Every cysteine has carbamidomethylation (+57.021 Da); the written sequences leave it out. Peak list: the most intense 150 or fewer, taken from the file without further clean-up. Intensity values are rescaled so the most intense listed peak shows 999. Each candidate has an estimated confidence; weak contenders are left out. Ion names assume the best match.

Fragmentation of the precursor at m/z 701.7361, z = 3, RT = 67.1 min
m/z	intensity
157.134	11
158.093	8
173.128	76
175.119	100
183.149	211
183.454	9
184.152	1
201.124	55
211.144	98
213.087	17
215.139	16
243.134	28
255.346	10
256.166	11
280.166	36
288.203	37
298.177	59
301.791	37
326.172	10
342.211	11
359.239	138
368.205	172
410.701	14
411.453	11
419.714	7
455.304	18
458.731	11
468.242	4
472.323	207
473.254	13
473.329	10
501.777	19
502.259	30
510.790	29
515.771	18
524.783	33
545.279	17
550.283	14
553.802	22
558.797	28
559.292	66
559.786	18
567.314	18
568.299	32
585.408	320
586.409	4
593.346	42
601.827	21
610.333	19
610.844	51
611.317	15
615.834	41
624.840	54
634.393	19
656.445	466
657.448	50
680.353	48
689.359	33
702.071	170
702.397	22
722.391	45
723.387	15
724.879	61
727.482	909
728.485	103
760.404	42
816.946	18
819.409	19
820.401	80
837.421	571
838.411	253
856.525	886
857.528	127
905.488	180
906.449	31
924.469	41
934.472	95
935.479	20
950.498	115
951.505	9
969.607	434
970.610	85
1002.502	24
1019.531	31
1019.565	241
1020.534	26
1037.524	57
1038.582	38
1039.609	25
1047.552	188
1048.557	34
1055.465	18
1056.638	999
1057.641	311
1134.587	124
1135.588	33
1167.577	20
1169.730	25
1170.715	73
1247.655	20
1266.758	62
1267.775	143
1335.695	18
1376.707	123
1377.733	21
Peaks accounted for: 158.093 is y1-17 | 173.128 is internal LS-28 | 175.119 is y1 | 183.149 is internal PL-28 | 184.152 is internal PL-28 13C | 201.124 is internal LS | 211.144 is internal PL | 213.087 is internal DP | 215.139 is internal LE-28 | 243.134 is internal LE | 256.166 is internal AAL | 280.166 is internal PLS-18 | 288.203 is y2 | 298.177 is internal PLS | 326.172 is internal DPL | 342.211 is y3-17 | 359.239 is y3 | 368.205 is b3 | 410.701 is b7-17^2 | 458.731 is b8-18^2 | 472.323 is y4 | 473.329 is y4 13C | 515.771 is b9-17^2 | 558.797 is b10-18^2 | 559.292 is b10-17^2 | 585.408 is y5 | 586.409 is y5 13C | 593.346 is b5 | 615.834 is b11-17^2 | 656.445 is y6 | 657.448 is y6 13C | 680.353 is b12-17^2 | 722.391 is b6 | 727.482 is y7 | 728.485 is y7 13C | 819.409 is b7-18 | 820.401 is b7-17 | 837.421 is b7 | 856.525 is y8 | 857.528 is y8 13C | 934.472 is b8 | 935.479 is b8 13C | 969.607 is y9 | 970.610 is y9 13C | 1019.565 is a9 | 1039.609 is y10-17 | 1047.552 is b9 | 1048.557 is b9 13C | 1056.638 is y10 | 1057.641 is y10 13C | 1134.587 is b10 | 1135.588 is b10 13C | 1169.730 is y11 | 1247.655 is b11 | 1266.758 is y12 | 1376.707 is b12
Peptide candidates:
  NPRPKEDPLSLEAALIAIR: confident, 99%
Modifications: none
Calculated monoisotopic mass: 2102.1848 Da
Explained intensity: 80%
Bond coverage: 15 of 18
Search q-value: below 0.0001
Observed mass: 2102.186 Da
Order not shown by the fragments: N1-R3, P4-K5

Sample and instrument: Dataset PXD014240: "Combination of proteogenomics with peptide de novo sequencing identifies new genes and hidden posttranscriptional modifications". This one is from Sordaria macrospora. Sample details: strain: R19027 (wild type); genotype: wild type; genome: PRJNA391581; material: mycelium; time: 7 days; medium: BMM liquid medium; method: trypsin digestion, pH 8. Digestion protease: trypsin.